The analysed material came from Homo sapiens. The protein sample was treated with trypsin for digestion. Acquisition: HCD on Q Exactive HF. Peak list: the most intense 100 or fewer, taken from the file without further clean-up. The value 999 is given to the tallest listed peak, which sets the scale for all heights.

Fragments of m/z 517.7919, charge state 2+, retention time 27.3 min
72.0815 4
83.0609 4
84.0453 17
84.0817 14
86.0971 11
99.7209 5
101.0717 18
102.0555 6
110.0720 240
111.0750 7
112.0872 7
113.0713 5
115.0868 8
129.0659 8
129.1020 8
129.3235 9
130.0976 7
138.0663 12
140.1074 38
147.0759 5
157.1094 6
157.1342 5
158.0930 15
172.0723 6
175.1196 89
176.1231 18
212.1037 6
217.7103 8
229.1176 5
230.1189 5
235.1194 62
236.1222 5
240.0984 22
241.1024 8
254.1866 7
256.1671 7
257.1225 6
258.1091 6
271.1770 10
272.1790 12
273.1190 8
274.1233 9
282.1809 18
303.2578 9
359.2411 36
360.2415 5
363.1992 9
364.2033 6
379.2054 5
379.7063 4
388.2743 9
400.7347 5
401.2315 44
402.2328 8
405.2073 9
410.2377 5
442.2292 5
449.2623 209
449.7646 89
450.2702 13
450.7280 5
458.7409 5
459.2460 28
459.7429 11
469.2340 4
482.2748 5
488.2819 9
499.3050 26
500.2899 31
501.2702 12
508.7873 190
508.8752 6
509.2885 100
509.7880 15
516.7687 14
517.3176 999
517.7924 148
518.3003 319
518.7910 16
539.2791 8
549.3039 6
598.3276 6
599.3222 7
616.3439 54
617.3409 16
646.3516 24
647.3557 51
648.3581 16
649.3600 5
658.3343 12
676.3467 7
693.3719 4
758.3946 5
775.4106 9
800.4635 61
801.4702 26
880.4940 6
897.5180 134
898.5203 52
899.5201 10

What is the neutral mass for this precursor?
Take the m/z, subtract 1.00728, multiply what remains by 2, and you get 1033.569 Da.

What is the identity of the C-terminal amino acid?
The residue is arginine (R).

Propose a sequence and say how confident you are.
1. HPK(+56.03)QEK(+56.03)R - good, 90%

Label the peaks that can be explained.
175.1196 y1, 359.2411 y2, 488.2819 y3, 616.3439 y4, 800.4635 y5, 400.7347 y5++, 897.5180 y6, 449.2623 y6++, 235.1194 b2, 676.3467 b5, 157.1094 y1-H2O, 158.0930 y1-NH3, 598.3276 y4-H2O, 599.3222 y4-NH3, 880.4940 y6-NH3, 401.2315 b3-H2O, 658.3343 b5-H2O, 508.7873 precursor-H2O++, 517.7924 precursor++, 240.0984 int. QE-H2O, 254.1866 int. PK(+56.03)-CO, 258.1091 int. QE, 282.1809 int. PK(+56.03), 410.2377 int. PK(+56.03)Q, 442.2292 int. K(+56.03)QE, 84.0453 Imm-E-H2O, 101.0717 Imm-Q, 102.0555 Imm-E, 110.0720 Imm-H, 112.0872 Imm-R-NH3, 111.0750 Imm-H isotope, 176.1231 y1 isotope, 236.1222 b2 isotope, 241.1024 int. QE-H2O isotope, 360.2415 y2 isotope, 402.2328 b3-H2O isotope, 449.7646 y6++ isotope, 450.2702 y6++ 2nd isotope, 509.2885 precursor-H2O++ isotope, 509.7880 precursor-H2O++ 2nd isotope, 801.4702 y5 isotope, 898.5203 y6 isotope, 899.5201 y6 2nd isotope

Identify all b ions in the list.
b2 and b5.